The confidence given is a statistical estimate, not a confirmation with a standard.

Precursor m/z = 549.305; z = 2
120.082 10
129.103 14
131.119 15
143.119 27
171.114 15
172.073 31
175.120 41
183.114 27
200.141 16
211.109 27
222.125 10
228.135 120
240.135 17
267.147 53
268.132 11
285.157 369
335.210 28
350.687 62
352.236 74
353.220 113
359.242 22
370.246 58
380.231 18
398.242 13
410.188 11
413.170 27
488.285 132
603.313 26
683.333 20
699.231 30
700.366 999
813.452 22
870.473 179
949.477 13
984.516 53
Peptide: LNGIPDEAIR (prob. 99%)
Calculated monoisotopic mass: 1096.5877 Da
Intensity explained: 87%
Cleavages seen: 8 of 9
Stretches of unproven order: A8-I9
Assignments:
120.082 10 unassigned
129.103 14 unassigned
131.119 15 unassigned
143.119 27 int(GI-CO)
171.114 15 int(GI)
172.073 31 int(NG)
175.120 41 y1
183.114 27 unassigned
200.141 16 a2
211.109 27 b2-NH3
222.125 10 unassigned
228.135 120 b2
240.135 17 unassigned
267.147 53 b3-H2O
268.132 11 b3-NH3
285.157 369 b3
335.210 28 unassigned
350.687 62 y6++
352.236 74 unassigned
353.220 113 unassigned
359.242 22 y3
370.246 58 a4
380.231 18 b4-H2O
398.242 13 b4
410.188 11 unassigned
413.170 27 int(PDEA)
488.285 132 y4
603.313 26 y5
683.333 20 y6-NH3
699.231 30 unassigned
700.366 999 y6
813.452 22 y7
870.473 179 y8
949.477 13 unassigned
984.516 53 y9

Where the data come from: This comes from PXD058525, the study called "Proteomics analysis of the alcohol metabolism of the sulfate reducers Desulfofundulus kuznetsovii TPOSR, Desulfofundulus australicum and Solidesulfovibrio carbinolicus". For digestion, trypsin was used. Mass spectrometer: Orbitrap Exploris 480. Fragmentation method: HCD.